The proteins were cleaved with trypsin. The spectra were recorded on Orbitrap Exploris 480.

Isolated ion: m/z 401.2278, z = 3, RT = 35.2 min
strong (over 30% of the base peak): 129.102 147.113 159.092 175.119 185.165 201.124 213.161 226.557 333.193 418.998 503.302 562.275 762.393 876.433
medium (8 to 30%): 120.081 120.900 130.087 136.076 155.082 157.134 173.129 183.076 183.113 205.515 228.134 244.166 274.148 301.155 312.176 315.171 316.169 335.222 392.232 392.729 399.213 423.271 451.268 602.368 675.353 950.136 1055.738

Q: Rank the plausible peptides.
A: IVINSLYSHR - very strong

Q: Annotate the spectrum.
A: 185.17 (a2), 562.28 (y4), 175.12 (y1), 876.43 (y7), 762.39 (y6), 213.16 (b2), 136.08 (imm(Y)), 399.21 (y3), 312.18 (y2), 675.35 (y5)

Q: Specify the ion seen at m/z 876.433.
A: The peak at m/z 876.433 is y7: the last 7 residues (NSLYSHR), charge 1+.

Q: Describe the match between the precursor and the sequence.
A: Theoretical m/z 401.2278; mass error +0.1 ppm.

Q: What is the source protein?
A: HSP90-domain-containing protein (DAEQUDRAFT_735905, A0A165STG1, Daedalea quercina), residues 43 to 52 (other genes whose proteins hold it: 1).